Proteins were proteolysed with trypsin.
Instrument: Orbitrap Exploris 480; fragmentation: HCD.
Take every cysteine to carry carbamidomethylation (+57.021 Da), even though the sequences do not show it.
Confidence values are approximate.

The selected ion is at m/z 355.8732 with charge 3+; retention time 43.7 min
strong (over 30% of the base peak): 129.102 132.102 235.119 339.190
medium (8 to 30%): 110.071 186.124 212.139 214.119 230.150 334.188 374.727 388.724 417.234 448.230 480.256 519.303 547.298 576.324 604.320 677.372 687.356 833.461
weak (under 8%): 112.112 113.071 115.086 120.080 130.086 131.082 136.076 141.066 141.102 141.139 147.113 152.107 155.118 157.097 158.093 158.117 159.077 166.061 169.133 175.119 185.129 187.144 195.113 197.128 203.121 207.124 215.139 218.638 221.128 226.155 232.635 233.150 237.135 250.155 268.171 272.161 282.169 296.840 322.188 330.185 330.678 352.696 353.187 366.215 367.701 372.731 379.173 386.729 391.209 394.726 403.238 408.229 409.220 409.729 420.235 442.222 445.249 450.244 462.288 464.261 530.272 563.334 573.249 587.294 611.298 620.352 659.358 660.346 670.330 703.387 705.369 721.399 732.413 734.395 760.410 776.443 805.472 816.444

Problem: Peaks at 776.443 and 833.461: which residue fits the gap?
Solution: The gap amounts to 57.018; the matching residue is glycine (G) at residue mass 57.021.

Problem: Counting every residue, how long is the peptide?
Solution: Residues: 10.

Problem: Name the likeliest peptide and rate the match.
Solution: TKPHVNVGTI
How sure: confident, 98%

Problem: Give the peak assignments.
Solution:
132.102,y1
233.150,y2
322.188,y9+++
230.150,b2
464.261,b4
232.635,b4++
563.334,b5
282.169,b5++
677.372,b6
339.190,b6++
776.443,b7
388.724,b7++
833.461,b8
417.234,b8++
215.139,y2-H2O
272.161,y3-H2O
721.399,y7-H2O
409.729,y8-H2O++
212.139,b2-H2O
659.358,b6-H2O
660.346,b6-NH3
330.185,b6-H2O++
330.678,b6-NH3++
816.444,b8-NH3
408.229,b8-H2O++
805.472,a8
334.188,internal PHV
448.230,internal PHVN
450.244,internal HVNV
547.298,internal PHVNV
604.320,internal PHVNVG
110.071,immonium H